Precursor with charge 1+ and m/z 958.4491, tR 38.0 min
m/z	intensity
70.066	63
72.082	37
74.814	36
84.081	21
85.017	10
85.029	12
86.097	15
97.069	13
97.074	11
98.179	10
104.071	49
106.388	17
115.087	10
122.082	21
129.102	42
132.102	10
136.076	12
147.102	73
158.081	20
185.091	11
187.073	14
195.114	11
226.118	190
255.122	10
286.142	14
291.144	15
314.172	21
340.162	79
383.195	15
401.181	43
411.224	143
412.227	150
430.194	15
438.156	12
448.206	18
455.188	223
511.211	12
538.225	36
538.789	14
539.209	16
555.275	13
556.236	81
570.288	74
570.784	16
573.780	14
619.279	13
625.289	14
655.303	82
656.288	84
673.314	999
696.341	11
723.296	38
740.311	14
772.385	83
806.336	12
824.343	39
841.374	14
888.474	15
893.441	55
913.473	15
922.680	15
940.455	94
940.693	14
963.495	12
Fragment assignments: immonium P at 70.066, immonium V at 72.082, b2+ at 187.073, PQ internal at 226.118, b3+ at 286.142, PQN internal at 340.162, b4+ at 383.195, y4-H2O+ at 430.194, y4+ at 448.206, PQND internal at 455.188, PQNDT internal at 556.236, b6+ at 625.289, y6-H2O+ at 655.303, y6-NH3+ at 656.288, y6+ at 673.314, b7-NH3+ at 723.296, b7+ at 740.311, y7+ at 772.385, b8-NH3+ at 824.343, b8+ at 841.374, prec-H2O+ at 940.455
Putative IDs:
1) GEVPQNDTV	confident, 99%
Calculated mass: 957.4403 Da
Error: +1.5 ppm
Explained intensity: 66%
Bond coverage: 7 of 8
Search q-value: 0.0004
Source protein: RNA polymerase I-specific transcription initiation factor RRN3 (RRN3, Q9NYV6)
Location: 611-619
Observed mass: 957.442 Da
Order taken from the database: G1-E2

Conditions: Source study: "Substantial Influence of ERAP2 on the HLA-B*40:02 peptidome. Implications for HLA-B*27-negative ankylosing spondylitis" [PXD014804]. This sample is of Homo sapiens origin. The sample: strain: HMy2.C1R transfected with HLA-B*40:02; material: B lymphoblastoid cells; extract: HLA class I-bound peptides (W6/32 immunoaffinity, acid elution). Digestion enzyme: none used. Instrument = Q Exactive; fragmentation = HCD.